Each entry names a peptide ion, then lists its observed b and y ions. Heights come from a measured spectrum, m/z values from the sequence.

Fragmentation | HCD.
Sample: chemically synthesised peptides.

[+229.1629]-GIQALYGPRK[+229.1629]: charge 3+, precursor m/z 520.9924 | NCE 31
m=287.192;h=10 "b1"
m=315.218;h=7 "y3^2"
m=343.729;h=10 "y4^2"
m=376.276;h=22 "y1"
m=400.276;h=17 "b2"
m=425.261;h=10 "y5^2"
m=481.803;h=3 "y6^2"
m=517.321;h=7 "y7^2"
m=528.334;h=31 "b3"
m=581.351;h=26 "y8^2"
m=593.351;h=11 "b9^2"
m=599.371;h=100 "b4"
m=637.893;h=16 "y9^2"
m=686.451;h=8 "y4"
m=712.456;h=95 "b5"
m=849.514;h=7 "y5"
m=875.519;h=25 "b6"
m=932.540;h=14 "b7"
m=962.598;h=3 "y6"
m=1033.636;h=3 "y7"

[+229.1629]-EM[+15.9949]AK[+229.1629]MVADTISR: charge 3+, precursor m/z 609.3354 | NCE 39
m=175.119;h=69 "y1"
m=262.151;h=10 "y2"
m=359.213;h=26 "b1"
m=375.235;h=5 "y3"
m=467.775;h=5 "b4^2"
m=476.283;h=100 "y4"
m=533.295;h=7 "b5^2"
m=582.830;h=2 "b6^2"
m=591.310;h=7 "y5"
m=618.348;h=5 "b7^2"
m=625.360;h=7 "y9^2"
m=660.879;h=21 "y10^2"
m=662.347;h=14 "y6"
m=675.862;h=14 "b8^2"
m=726.386;h=5 "b9^2"
m=734.397;h=2 "y11^2"
m=761.415;h=12 "y7"
m=826.444;h=2 "b11^2"
m=892.456;h=7 "y8"
m=1451.764;h=2 "b9"

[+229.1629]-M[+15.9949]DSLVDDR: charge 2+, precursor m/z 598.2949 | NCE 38
m=175.119;h=46 "y1"
m=290.146;h=100 "y2"
m=377.206;h=2 "b1"
m=405.173;h=2 "y3"
m=492.233;h=3 "b2"
m=504.241;h=1 "y4"
m=579.265;h=2 "b3"
m=617.325;h=2 "y5"
m=692.349;h=4 "b4"
m=704.357;h=12 "y6"
m=791.417;h=1 "b5"
m=819.384;h=5 "y7"
m=906.444;h=5 "b6"
m=1021.471;h=1 "b7"

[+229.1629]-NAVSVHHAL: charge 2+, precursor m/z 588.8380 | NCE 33
m=203.139;h=5 "y2"
m=340.198;h=45 "y3"
m=344.213;h=4 "b1"
m=415.250;h=4 "b2"
m=419.243;h=34 "b6^2"
m=477.257;h=9 "y4"
m=487.772;h=95 "b7^2"
m=514.319;h=9 "b3"
m=523.291;h=83 "b8^2"
m=601.351;h=18 "b4"
m=700.419;h=51 "b5"
m=837.478;h=100 "b6"

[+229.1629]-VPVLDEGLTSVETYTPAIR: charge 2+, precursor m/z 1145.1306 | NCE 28
m=175.119;h=6 "y1"
m=329.239;h=100 "b1"
m=426.291;h=2 "b2"
m=456.293;h=10 "y4"
m=525.360;h=7 "b3"
m=557.341;h=6 "y5"
m=638.444;h=8 "b4"
m=720.404;h=2 "y6"
m=753.471;h=21 "b5"
m=821.452;h=8 "y7"
m=882.513;h=7 "b6"
m=939.535;h=2 "b7"
m=950.494;h=5 "y8"
m=981.015;h=16 "y18^2"
m=1049.563;h=2 "y9"
m=1052.619;h=4 "b8"
m=1136.595;h=16 "y10"
m=1153.667;h=3 "b9"
m=1237.642;h=7 "y11"
m=1350.726;h=1 "y12"
m=1407.748;h=6 "y13"
m=1468.810;h=3 "b12"
m=1536.790;h=9 "y14"
m=1651.817;h=3 "y15"
m=1764.901;h=2 "y16"
m=1961.023;h=13 "y18"

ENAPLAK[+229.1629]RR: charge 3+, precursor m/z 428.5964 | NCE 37
m=175.119;h=100 "y1"
m=244.093;h=24 "b2"
m=344.743;h=4 "y3^2"
m=380.261;h=9 "y4^2"
m=436.803;h=10 "y5^2"
m=485.330;h=70 "y6^2"
m=520.848;h=24 "y7^2"
m=555.335;h=14 "b8^2"
m=577.870;h=17 "y8^2"
m=953.562;h=4 "b7"

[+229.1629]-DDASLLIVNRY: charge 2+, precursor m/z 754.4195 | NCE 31
m=182.081;h=2 "y1"
m=338.182;h=4 "y2"
m=345.197;h=24 "b1"
m=452.225;h=7 "y3"
m=460.224;h=78 "b2"
m=531.261;h=14 "b3"
m=551.294;h=17 "y4"
m=618.293;h=20 "b4"
m=663.883;h=61 "b10^2"
m=664.378;h=46 "y5"
m=731.377;h=67 "b5"
m=777.462;h=17 "y6"
m=844.461;h=100 "b6"
m=890.546;h=10 "y7"
m=957.545;h=66 "b7"
m=977.578;h=23 "y8"
m=1048.615;h=87 "y9"
m=1056.614;h=25 "b8"
m=1163.642;h=37 "y10"
m=1170.657;h=7 "b9"

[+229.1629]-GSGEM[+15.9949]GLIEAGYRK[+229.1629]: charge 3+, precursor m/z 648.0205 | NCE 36
m=266.692;h=2 "y2^2"
m=287.192;h=9 "b1"
m=348.224;h=2 "y3^2"
m=374.224;h=5 "b2"
m=376.276;h=24 "y1"
m=376.734;h=5 "y4^2"
m=412.253;h=100 "y5^2"
m=431.245;h=5 "b3"
m=476.774;h=4 "y6^2"
m=533.316;h=9 "y7^2"
m=560.288;h=22 "b4"
m=589.858;h=4 "y8^2"
m=618.369;h=24 "y9^2"
m=691.887;h=4 "y10^2"
m=707.323;h=4 "b5"
m=764.345;h=24 "b6"
m=784.919;h=4 "y12^2"
m=823.499;h=11 "y5"
m=828.435;h=2 "y13^2"
m=877.429;h=18 "b7"
m=952.541;h=15 "y6"
m=990.513;h=4 "b8"
m=1065.625;h=11 "y7"
m=1119.555;h=7 "b9"
m=1178.709;h=2 "y8"
m=1235.731;h=5 "y9"
m=1566.778;h=5 "b13"
m=1568.830;h=2 "y12"

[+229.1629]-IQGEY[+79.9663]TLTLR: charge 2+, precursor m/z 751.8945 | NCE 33
m=175.119;h=99 "y1"
m=288.203;h=27 "y2"
m=343.254;h=100 "b1"
m=389.251;h=23 "y3"
m=471.313;h=56 "b2"
m=502.335;h=9 "y4"
m=528.334;h=9 "b3"
m=603.382;h=7 "y5"
m=657.377;h=22 "b4"
m=846.412;h=14 "y6"
m=900.407;h=14 "b5"
m=975.455;h=4 "y7"
m=1001.454;h=22 "b6"
m=1032.476;h=45 "y8"
m=1114.538;h=24 "b7"
m=1215.586;h=13 "b8"
m=1328.670;h=18 "b9"

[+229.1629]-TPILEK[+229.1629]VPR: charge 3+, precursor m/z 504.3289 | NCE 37
m=175.119;h=17 "y1"
m=272.172;h=17 "y2"
m=331.218;h=43 "b1"
m=364.753;h=27 "y4^2"
m=371.240;h=4 "y3"
m=428.271;h=1 "b2"
m=429.274;h=2 "y5^2"
m=485.816;h=6 "y6^2"
m=541.355;h=21 "b3"
m=542.358;h=10 "y7^2"
m=570.873;h=50 "b6^2"
m=590.884;h=100 "y8^2"
m=620.407;h=28 "b7^2"
m=654.439;h=11 "b4"
m=668.934;h=8 "b8^2"
m=728.498;h=4 "y4"
m=783.481;h=9 "b5"
m=857.541;h=6 "y5"
m=970.625;h=7 "y6"
m=1083.709;h=4 "y7"
m=1180.761;h=6 "y8"

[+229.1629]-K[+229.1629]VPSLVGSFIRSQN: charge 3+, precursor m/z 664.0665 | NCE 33
m=133.061;h=5 "y1"
m=261.119;h=2 "y2"
m=294.218;h=35 "b1^2"
m=343.752;h=100 "b2^2"
m=348.151;h=2 "y3"
m=392.278;h=5 "b3^2"
m=435.794;h=57 "b4^2"
m=492.336;h=94 "b5^2"
m=504.252;h=7 "y4"
m=541.871;h=75 "b6^2"
m=570.381;h=24 "b7^2"
m=587.428;h=14 "b1"
m=613.897;h=29 "b8^2"
m=617.337;h=8 "y5"
m=652.852;h=4 "y12^2"
m=686.497;h=13 "b2"
m=687.431;h=27 "b9^2"
m=743.974;h=10 "b10^2"
m=764.405;h=6 "y6"
m=851.437;h=8 "y7"
m=870.581;h=3 "b4"
m=908.458;h=48 "y8"
m=929.569;h=2 "b13^2"
m=983.665;h=4 "b5"
m=1007.527;h=18 "y9"
m=1120.611;h=6 "y10"
m=1207.643;h=3 "y11"
m=1304.696;h=22 "y12"
m=1403.764;h=3 "y13"

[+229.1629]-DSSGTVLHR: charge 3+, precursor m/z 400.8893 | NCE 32
m=156.593;h=4 "y2^2"
m=175.119;h=100 "y1"
m=213.135;h=6 "y3^2"
m=312.178;h=33 "y2"
m=345.197;h=12 "b1"
m=425.262;h=64 "y3"
m=432.229;h=12 "b2"
m=519.261;h=11 "b3"
m=524.330;h=20 "y4"
m=576.283;h=41 "b4"
m=677.330;h=43 "b5"
m=682.399;h=7 "y6"
m=776.399;h=7 "b6"

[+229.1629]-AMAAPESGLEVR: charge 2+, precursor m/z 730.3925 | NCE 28
m=175.119;h=36 "y1"
m=274.187;h=100 "y2"
m=301.207;h=64 "b1"
m=432.248;h=40 "b2"
m=503.285;h=54 "b3"
m=574.322;h=93 "b4"
m=660.367;h=36 "y6"
m=800.417;h=31 "b6"
m=886.463;h=62 "y8"
m=944.471;h=21 "b8"
m=957.500;h=25 "y9"
m=1028.537;h=29 "y10"
m=1057.555;h=9 "b9"
m=1159.578;h=28 "y11"
m=1186.598;h=39 "b10"
m=1285.666;h=9 "b11"

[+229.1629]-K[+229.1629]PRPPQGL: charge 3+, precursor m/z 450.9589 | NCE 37
m=132.102;h=26 "y1"
m=189.123;h=26 "y2"
m=294.218;h=100 "b1^2"
m=414.235;h=9 "y4"
m=420.795;h=14 "b3^2"
m=511.287;h=49 "y5"
m=517.847;h=34 "b5^2"
m=581.877;h=11 "b6^2"
m=587.428;h=14 "b1"
m=610.387;h=11 "b7^2"
m=764.441;h=60 "y7"